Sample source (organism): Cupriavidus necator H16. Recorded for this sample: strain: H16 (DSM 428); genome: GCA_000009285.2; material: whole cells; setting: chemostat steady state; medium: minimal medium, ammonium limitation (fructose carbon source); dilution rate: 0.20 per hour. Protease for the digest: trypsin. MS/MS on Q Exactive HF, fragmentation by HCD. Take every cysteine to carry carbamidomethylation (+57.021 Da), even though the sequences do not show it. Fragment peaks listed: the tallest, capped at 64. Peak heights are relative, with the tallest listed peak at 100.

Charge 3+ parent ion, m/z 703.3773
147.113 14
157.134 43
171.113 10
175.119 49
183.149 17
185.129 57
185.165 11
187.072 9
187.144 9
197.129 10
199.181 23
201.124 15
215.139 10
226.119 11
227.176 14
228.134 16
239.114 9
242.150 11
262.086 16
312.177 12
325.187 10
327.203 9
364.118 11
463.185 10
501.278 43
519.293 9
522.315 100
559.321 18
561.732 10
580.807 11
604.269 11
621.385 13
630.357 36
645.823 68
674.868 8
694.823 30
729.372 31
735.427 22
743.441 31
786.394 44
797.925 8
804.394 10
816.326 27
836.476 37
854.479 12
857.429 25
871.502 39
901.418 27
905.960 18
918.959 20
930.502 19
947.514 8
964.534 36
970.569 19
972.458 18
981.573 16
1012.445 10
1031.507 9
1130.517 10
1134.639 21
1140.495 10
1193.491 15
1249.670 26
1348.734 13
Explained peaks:
* 522.315 = y4
* 185.129 = b2
* 175.119 = y1
* 157.134 = a2
* 836.476 = y7
* 964.534 = y8
* 1249.670 = y11
* 735.427 = y6
* 1134.639 = y10
* 905.960 = y16++
* 621.385 = y5
* 1348.734 = y12
* 312.177 = y2
* 364.118 = internal SEM(ox)
* 463.185 = internal SEM(ox)V
* 1031.507 = b10
* 797.925 = y14++
* 674.868 = y12++
* 947.514 = y8-NH3
Candidate peptides:
  IALSEM(ox)VVDGIQTNVPLHR | 99%
Monoisotopic mass: 2107.1096 Da
Backbone bonds with an ion: 14 of 18
From protein: Biotin carboxylase (accC2, Q0K6X4)
Residues: 404-422